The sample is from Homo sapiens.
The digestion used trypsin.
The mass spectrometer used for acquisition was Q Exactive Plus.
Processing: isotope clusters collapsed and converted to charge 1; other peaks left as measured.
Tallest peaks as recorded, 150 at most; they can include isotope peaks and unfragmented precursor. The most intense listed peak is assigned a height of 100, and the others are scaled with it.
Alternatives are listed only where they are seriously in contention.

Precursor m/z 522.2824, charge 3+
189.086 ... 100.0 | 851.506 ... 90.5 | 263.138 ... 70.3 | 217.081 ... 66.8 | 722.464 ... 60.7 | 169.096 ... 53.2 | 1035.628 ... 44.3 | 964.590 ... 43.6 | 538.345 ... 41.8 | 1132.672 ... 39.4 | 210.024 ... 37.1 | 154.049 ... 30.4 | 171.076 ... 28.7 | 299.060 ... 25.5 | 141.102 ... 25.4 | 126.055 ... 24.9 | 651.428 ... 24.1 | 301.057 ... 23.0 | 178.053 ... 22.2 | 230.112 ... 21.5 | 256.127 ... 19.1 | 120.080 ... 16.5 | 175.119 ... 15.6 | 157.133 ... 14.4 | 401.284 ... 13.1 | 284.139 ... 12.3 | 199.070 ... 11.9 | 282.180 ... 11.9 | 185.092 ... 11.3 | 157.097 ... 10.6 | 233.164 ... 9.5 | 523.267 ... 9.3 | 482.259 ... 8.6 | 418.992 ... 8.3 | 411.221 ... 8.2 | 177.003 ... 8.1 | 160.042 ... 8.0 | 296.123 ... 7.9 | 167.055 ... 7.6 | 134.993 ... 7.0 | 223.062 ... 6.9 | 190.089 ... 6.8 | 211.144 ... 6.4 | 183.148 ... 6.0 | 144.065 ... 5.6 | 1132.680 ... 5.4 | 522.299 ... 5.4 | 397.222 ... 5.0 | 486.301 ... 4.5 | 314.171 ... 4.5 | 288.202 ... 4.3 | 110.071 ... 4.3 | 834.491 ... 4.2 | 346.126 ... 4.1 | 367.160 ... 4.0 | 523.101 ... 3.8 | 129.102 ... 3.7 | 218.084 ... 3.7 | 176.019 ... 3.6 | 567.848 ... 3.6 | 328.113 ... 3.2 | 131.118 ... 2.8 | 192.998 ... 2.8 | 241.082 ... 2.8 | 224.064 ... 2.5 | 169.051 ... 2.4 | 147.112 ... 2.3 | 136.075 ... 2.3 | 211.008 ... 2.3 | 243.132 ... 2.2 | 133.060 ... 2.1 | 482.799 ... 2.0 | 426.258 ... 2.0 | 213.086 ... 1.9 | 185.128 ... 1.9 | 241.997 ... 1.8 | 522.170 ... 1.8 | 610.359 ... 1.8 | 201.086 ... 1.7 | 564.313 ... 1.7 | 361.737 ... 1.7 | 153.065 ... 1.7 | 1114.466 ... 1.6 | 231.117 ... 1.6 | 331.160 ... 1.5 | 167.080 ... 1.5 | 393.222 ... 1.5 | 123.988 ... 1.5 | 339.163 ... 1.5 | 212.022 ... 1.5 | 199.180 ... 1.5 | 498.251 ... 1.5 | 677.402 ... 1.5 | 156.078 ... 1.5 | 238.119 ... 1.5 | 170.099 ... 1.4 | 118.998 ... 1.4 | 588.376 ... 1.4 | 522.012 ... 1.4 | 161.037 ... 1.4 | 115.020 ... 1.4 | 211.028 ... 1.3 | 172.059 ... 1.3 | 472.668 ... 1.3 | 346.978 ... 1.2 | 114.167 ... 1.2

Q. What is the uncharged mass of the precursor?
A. By the relation M = (m/z − 1.00728) × 3, M is 1563.825 Da.

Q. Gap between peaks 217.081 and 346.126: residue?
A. The interval measures 129.045 and matches glutamate (E), residue mass 129.043.

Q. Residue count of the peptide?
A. Length: 14 residues.

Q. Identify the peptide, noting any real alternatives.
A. {"SEESPAIEAIHLLR": "99%"}

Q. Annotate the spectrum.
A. 110.07 (imm H) | 141.10 (PA-CO internal) | 157.10 (SP-CO internal) | 157.13 (AI-CO internal) | 167.08 (SP-H2O internal) | 169.10 (PA internal) | 170.10 (PA internal 13C) | 175.12 (y1) | 185.09 (SP internal) | 185.13 (AI internal) | 189.09 (a2) | 190.09 (a2 13C) | 199.07 (b2-H2O) | 201.09 (EA internal) | 217.08 (b2) | 218.08 (b2 13C) | 238.12 (SPA-H2O internal) | 243.13 (IE internal) | 256.13 (SPA internal) | 282.18 (PAI internal) | 288.20 (y2) | 314.17 (AIE internal) | 328.11 (b3-H2O) | 346.13 (b3) | 361.74 (y6++) | 401.28 (y3) | 411.22 (PAIE internal) | 426.26 (y7++) | 482.26 (PAIEA internal) | 482.80 (y8++) | 538.35 (y4) | 610.36 (y11++) | 651.43 (y5) | 722.46 (y6) | 851.51 (y7) | 964.59 (y8) | 1035.63 (y9) | 1132.68 (y10)

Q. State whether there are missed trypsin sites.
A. None.